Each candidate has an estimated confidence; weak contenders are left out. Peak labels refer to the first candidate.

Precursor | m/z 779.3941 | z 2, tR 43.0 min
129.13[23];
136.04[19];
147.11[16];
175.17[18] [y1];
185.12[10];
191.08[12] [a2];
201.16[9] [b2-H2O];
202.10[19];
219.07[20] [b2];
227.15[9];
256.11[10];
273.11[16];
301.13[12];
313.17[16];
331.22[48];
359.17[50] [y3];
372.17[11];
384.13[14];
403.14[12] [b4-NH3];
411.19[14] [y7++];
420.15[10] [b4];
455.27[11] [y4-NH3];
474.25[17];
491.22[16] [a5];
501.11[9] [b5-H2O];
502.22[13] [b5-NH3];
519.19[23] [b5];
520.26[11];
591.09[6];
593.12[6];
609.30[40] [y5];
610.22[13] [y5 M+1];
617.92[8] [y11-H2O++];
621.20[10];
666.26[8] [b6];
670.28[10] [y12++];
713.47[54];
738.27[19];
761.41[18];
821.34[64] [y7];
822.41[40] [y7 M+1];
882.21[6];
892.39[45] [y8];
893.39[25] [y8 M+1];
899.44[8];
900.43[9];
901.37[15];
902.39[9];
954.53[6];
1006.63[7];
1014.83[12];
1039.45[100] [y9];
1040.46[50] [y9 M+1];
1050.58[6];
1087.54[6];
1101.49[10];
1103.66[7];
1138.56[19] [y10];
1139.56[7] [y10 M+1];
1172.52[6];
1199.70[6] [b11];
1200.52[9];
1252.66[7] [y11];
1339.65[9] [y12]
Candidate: FASNVFAPDHIPSR (0.99)
Modified residues: none; Elemental formula: C71H104N20O20; Explained intensity: 58%; Backbone bonds with an ion: 9 of 13; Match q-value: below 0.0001; Taxon: Xenopus laevis

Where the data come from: The material is from Xenopus laevis. Recorded for this sample: material: egg extract; extract: biotinylated H3.3 N-terminal tail peptide pull-down, streptavidin beads. Enzyme used for proteolysis: trypsin. Instrument: Orbitrap Fusion (fragmentation by HCD). Expect fragment mass errors of up to 0.5 m/z.